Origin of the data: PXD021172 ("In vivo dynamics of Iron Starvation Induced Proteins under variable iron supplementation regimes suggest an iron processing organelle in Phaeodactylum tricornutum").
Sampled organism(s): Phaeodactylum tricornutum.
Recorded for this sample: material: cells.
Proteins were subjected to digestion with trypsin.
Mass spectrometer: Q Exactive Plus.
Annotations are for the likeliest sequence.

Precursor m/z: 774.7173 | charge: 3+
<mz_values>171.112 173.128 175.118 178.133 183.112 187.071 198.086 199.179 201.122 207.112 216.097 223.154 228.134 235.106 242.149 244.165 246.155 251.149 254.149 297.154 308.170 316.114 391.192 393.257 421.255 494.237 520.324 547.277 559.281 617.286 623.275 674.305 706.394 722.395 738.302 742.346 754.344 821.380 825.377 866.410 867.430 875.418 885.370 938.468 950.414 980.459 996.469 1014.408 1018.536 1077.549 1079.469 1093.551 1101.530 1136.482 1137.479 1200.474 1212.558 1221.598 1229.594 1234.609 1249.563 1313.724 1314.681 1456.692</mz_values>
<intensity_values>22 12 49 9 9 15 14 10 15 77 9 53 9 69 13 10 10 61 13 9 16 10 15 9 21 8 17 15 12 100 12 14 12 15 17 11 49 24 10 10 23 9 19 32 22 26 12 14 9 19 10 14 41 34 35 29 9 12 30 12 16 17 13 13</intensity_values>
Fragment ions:
171.112 → internal LG
175.118 → y1
187.071 → internal GE
223.154 → a2
228.134 → internal NI
242.149 → internal IQ
251.149 → b2
308.170 → b3
391.192 → y3
393.257 → a4
421.255 → b4
520.324 → b5
547.277 → b10++
617.286 → y5
706.394 → b7
754.344 → y6
866.410 → b8
867.430 → y7
938.468 → y8
980.459 → b9
1093.551 → b10
1101.530 → y9
1212.558 → y10-NH3
1221.598 → b11
1229.594 → y10
Possible peptides:
1. HLGIVGEC[+57.0215]NIQYALHPESER: 99%
Modified residues: carbamidomethylation on C8; Chemical formula: C100H156N30O32S; Monoisotopic mass: 2321.1223 Da; Intensity explained: 50%; Bonds covered: 15 of 19; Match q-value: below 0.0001; Protein match: Carbamoyl-phosphate synthase (glutamine-hydrolyzing) (PTTT1_LOCUS19455, A0A8J9TBH4); Position in protein: 518-537
Another precursor seems to contribute: AYLGEEFDETAM[+15.9949]R (2+, m/z 774.34): b2 235.106, y4 494.237, y5 623.275, y6 738.302, y7 885.370, y10 1200.474